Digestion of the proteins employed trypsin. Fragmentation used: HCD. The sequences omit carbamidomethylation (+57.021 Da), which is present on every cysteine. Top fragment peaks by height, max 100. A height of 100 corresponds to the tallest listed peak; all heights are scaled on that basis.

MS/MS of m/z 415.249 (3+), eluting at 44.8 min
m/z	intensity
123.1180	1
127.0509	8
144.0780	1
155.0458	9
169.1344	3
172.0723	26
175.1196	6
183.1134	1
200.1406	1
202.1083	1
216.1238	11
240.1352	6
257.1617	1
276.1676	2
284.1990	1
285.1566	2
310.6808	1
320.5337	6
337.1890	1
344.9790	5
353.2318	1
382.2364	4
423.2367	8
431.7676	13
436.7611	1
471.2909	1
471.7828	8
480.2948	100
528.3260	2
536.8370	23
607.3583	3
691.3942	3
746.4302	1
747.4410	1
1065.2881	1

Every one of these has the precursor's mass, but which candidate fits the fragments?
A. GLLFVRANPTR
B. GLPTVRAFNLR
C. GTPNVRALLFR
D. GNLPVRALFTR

D

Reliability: almost certain, 99%
Peak assignments: [(175.12, "y1"), (276.17, "y2"), (423.24, "y3"), (607.36, "y5"), (382.24, "y6²⁺"), (431.77, "y7²⁺"), (480.29, "y8²⁺"), (320.53, "y8³⁺"), (536.84, "y9²⁺"), (172.07, "b2"), (285.16, "b3"), (746.43, "y6-NH3"), (471.29, "y8-H2O²⁺"), (471.78, "y8-NH3²⁺"), (528.33, "y9-NH3²⁺"), (155.05, "b2-NH3"), (310.68, "b6-NH3²⁺"), (691.39, "b7-NH3"), (144.08, "a2"), (257.16, "a3"), (353.23, "PVR internal")]